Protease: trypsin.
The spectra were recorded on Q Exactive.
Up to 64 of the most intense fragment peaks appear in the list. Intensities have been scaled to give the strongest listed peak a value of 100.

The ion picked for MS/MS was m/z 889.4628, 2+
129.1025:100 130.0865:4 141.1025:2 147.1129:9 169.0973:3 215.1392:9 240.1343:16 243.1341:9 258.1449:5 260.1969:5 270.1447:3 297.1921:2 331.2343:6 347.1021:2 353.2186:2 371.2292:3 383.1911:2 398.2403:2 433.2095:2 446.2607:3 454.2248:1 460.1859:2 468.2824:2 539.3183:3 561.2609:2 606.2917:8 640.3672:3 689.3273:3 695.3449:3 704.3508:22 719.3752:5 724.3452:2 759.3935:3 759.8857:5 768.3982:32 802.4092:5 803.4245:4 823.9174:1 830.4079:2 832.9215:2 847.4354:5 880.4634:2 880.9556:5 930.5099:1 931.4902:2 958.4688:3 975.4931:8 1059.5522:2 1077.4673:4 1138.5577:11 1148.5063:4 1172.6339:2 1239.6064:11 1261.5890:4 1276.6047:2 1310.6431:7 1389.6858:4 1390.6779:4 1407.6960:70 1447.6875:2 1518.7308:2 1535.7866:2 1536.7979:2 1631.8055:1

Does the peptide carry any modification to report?
Yes, report carbamidomethylation on C11.

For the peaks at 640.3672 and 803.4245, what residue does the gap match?
The gap equals 163.0573 and corresponds to tyrosine (Y), which has a residue mass of 163.0633.

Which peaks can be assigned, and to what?
y1 +K (147.1129), y2 +I (260.1969), y3 +A (331.2343), y4 +D (446.2607), y5 +C(cam) (606.2917), y6 +I (719.3752), y7 +Q (847.4354), y8 +Q (975.4931), y9 +Y (1138.5577), y10 +T (1239.6064), y11 +A (1310.6431), y12 +P (1407.6960), y12++ (704.3508), y13 +K (1535.7866), y13++ (768.3982), y14++ +E (832.9215), b2 +LE (243.1341), b3 +K (371.2292), b4 +P (468.2824), b5 +A (539.3183), b6 +T (640.3672), b7 +Y (803.4245), b8 +Q (931.4902), b9 +Q (1059.5522), b10 +I (1172.6339), b12 +C(cam)D (1447.6875), b12++ (724.3452), b13 +A (1518.7308), b14 +I (1631.8055), y1-H2O (129.1025), y1-NH3 (130.0865), y7-NH3 (830.4079), y8-NH3 (958.4688), y12-H2O (1389.6858), y12-NH3 (1390.6779), y12-H2O++ (695.3449), y13-H2O++ (759.3935), y14-H2O++ (823.9174), b3-H2O (353.2186), a2 (215.1392), precursor-H2O++ (880.4634), precursor-NH3++ (880.9556), int(PA-CO) (141.1025), int(PA) (169.0973), int(EK-H2O) (240.1343), int(EK) (258.1449), int(PAT) (270.1447), int(KPA) (297.1921), int(C(cam)DA) (347.1021), int(KPAT) (398.2403), int(PATY) (433.2095), int(IC(cam)DA) (460.1859), int(PATYQ) (561.2609), int(PATYQQ) (689.3273), y13-H2O++ isotope (759.8857), y13 isotope (1536.7979)

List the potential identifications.
LEKPATYQQIC(cam)DAIK
How sure: 99%

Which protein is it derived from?
Glyceraldehyde-3-phosphate dehydrogenase (gapA, A0A6L9JG18), residues 247 to 261.

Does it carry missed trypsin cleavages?
The peptide contains none.

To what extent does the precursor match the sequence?
From the calculated m/z, 889.4613, an error of +1.7 ppm follows.

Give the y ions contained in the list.
y1, y2, y3, y4, y5, y6, y7, y8, y9, y10, y11, y12, y13 and y14.